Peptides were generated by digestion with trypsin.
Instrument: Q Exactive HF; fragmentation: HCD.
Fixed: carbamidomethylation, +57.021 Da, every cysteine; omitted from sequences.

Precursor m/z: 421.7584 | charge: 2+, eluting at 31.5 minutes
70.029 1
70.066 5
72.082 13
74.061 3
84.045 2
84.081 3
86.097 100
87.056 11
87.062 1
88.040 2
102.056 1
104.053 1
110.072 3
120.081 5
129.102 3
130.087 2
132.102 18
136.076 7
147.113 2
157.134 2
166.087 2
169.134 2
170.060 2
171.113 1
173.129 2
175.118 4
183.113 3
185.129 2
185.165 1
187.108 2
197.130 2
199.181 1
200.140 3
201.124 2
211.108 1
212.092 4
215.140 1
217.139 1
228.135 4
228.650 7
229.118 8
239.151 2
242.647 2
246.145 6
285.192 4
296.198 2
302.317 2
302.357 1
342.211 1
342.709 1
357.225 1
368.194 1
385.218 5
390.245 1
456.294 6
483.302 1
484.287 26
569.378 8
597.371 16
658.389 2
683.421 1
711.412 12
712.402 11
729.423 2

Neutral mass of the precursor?
M = (m/z − 1.00728) × 2 = 841.502 Da.

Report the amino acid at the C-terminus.
Leucine or isoleucine (L/I)

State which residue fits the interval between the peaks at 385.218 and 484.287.
It works out to 99.069, which fits valine (V) (residue mass 99.068).

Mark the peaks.
imm(V) (72.082) | imm(E-H2O) (84.045) | imm(L/I) (86.097) | imm(N) (87.056) | imm(E) (102.056) | y1 (132.102) | y2-H2O (228.135) | y2-NH3 (229.118) | b2-NH3 (239.151) | b4²⁺ (242.647) | y2 (246.145) | a3 (357.225) | b3-NH3 (368.194) | b3 (385.218) | a4 (456.294) | b4 (484.287) | a5 (569.378) | b5 (597.371) | a6 (683.421) | b6 (711.412)

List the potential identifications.
- VREVLNL | 0.95

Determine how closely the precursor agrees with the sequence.
m/z (calc) = 421.7584; error = +0.1 ppm.